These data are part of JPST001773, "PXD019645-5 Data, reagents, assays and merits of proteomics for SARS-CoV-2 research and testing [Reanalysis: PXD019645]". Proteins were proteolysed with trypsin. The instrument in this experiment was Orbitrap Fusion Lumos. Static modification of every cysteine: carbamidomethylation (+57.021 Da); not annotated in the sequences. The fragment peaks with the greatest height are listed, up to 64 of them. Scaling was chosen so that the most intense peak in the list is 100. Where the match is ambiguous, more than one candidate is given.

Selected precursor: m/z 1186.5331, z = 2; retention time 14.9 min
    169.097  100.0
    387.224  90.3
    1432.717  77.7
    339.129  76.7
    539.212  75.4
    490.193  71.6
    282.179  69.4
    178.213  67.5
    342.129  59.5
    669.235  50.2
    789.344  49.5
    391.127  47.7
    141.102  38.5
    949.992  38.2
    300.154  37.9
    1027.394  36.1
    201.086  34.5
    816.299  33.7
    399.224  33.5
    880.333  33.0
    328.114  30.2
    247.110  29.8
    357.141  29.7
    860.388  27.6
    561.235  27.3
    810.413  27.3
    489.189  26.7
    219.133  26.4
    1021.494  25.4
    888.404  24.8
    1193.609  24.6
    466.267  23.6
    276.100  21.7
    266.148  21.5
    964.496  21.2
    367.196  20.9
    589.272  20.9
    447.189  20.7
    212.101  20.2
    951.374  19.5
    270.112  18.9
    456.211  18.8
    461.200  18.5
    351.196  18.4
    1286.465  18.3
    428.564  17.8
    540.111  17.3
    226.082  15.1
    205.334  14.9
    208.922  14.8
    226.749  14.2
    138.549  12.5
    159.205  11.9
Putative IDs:
- AEVVM[Oxidation]QDVAPNPDDPEDFPALS (0.90)
PTMs: oxidation on M5
Elemental formula: C102H154N24O39S
Calculated monoisotopic mass: 2371.0526 Da
Error: -0.4 ppm
Bond coverage: 7 of 21
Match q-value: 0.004
Marked peaks:
201.086	b2
219.133	y2
300.154	b3
387.224	y4
399.224	b4
789.344	b7
888.404	b8